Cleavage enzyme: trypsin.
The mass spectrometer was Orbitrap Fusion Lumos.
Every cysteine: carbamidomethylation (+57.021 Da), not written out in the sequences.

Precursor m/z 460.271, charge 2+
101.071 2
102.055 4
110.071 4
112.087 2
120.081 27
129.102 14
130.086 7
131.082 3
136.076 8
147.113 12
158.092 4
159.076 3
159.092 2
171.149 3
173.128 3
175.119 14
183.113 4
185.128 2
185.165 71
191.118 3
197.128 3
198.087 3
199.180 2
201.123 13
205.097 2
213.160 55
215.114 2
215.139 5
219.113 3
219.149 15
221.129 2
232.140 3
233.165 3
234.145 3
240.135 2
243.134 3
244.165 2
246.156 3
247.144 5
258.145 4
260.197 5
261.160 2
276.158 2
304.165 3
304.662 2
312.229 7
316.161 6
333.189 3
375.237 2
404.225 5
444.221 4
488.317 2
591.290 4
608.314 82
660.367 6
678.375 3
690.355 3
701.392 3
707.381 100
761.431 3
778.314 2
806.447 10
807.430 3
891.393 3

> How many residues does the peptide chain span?
It has 9 residues.

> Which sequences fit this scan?
IVVFGATGR
Probability: 0.99

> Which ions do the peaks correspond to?
707.381 y(7); 608.314 y(6); 185.165 a(2); 213.160 b(2); 120.081 imm(F); 219.149 internal-VF-CO; 175.119 y(1); 806.447 y(8); 312.229 b(3); 316.161 y(3)-NH3; 404.225 y(4); 247.144 internal-VF; 591.290 y(6)-NH3; 444.221 y(5)-NH3; 158.092 y(1)-NH3; 232.140 y(2); 333.189 y(3); 159.076 internal-TG; 690.355 y(7)-NH3; 304.165 internal-VFG; 131.082 internal-TG-CO; 215.114 y(2)-NH3; 304.662 y(6)²⁺; 205.097 internal-FG; 112.087 imm(R-NH3)

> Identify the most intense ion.
The identity of the m/z 707.381 peak is y(7): the last 7 residues (VFGATGR), charge 1+.

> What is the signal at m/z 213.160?
The peak at m/z 213.160 is assigned to b(2), which represents the first 2 residues (IV), charge 1+.

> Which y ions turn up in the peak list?
y1, y2, y3, y4, y6, y7 and y8.

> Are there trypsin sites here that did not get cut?
There are none.